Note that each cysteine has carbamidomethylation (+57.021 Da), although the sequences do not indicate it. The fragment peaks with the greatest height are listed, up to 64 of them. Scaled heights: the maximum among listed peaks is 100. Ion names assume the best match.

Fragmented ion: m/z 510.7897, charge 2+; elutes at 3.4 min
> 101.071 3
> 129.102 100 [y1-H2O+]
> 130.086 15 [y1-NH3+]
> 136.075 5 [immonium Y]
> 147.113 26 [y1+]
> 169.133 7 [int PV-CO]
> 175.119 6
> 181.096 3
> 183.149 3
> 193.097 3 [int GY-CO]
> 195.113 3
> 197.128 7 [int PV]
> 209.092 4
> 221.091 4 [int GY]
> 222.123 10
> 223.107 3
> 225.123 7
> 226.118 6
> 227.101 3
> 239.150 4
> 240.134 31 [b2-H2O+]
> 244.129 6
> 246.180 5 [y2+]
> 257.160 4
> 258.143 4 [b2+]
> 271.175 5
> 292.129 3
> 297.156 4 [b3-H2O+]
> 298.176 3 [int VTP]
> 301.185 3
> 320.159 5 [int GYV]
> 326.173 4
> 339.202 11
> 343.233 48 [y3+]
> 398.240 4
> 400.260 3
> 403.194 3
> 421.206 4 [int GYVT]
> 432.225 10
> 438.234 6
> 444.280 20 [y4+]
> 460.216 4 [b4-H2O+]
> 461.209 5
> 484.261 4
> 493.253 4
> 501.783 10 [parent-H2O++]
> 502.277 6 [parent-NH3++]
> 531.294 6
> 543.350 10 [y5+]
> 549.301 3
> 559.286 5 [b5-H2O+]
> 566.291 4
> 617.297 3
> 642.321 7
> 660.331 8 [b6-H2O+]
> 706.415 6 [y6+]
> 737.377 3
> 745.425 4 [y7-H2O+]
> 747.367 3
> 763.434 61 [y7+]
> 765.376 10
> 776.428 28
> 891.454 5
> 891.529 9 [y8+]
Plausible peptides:
- EKGYVTPVK	0.99
Elemental formula: C47H77N11O14
Calculated monoisotopic mass: 1019.5651 Da
Mass error: -0.3 ppm
Explained intensity: 67%
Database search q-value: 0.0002

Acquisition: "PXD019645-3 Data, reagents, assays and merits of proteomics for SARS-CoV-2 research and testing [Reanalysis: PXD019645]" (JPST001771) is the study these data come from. Sample details: material: cells. Protein cleavage by trypsin. These spectra were measured on Orbitrap Fusion Lumos.